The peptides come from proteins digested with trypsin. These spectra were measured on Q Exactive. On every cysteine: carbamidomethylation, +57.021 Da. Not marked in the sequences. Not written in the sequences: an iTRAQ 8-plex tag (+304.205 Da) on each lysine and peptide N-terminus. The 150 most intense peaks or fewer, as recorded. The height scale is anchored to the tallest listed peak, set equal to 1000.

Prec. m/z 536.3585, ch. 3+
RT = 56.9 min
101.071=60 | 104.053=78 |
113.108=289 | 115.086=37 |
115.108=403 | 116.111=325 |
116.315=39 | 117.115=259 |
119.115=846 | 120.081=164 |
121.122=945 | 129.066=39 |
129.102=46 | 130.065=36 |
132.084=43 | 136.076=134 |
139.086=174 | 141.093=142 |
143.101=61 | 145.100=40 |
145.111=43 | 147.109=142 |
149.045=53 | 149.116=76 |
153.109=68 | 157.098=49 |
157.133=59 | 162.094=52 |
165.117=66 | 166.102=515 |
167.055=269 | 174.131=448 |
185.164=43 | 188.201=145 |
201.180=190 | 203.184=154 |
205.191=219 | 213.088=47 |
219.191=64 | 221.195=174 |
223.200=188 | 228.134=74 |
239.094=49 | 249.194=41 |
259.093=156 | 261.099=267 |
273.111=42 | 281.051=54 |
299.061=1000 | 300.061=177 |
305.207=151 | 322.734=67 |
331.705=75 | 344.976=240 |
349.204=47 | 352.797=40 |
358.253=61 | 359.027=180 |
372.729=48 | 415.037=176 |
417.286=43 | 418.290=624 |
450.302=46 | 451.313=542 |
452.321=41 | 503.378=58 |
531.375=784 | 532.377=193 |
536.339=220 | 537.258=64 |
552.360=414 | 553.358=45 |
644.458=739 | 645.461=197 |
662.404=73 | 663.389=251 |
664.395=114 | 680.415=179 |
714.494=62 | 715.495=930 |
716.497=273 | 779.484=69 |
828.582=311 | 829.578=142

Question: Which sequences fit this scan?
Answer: LLLALVQTK
Match confidence: near certain
Close rivals: none found

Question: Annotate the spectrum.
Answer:
101.071 immonium Q
113.108 tag reporter
115.108 tag reporter
116.111 tag reporter
117.115 tag reporter
119.115 tag reporter
121.122 tag reporter
228.134 internal VQ
305.207 intact tag
331.705 y3-H2O^2+
418.290 b1
451.313 y1
452.321 y1 iso1
503.378 a2
531.375 b2
532.377 b2 iso1
552.360 y2
553.358 y2 iso1
644.458 b3
645.461 b3 iso1
662.404 y3-H2O
663.389 y3-NH3
664.395 y3-NH3 iso1
680.415 y3
715.495 b4
716.497 b4 iso1
779.484 y4
828.582 b5
829.578 b5 iso1

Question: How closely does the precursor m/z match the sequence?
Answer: Calculation gives m/z 536.3620, hence an error of -6.6 ppm.

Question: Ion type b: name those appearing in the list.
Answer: b1, b2, b3, b4 and b5.

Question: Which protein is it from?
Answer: Annexin (A0A9E8K439), residues 169 to 177.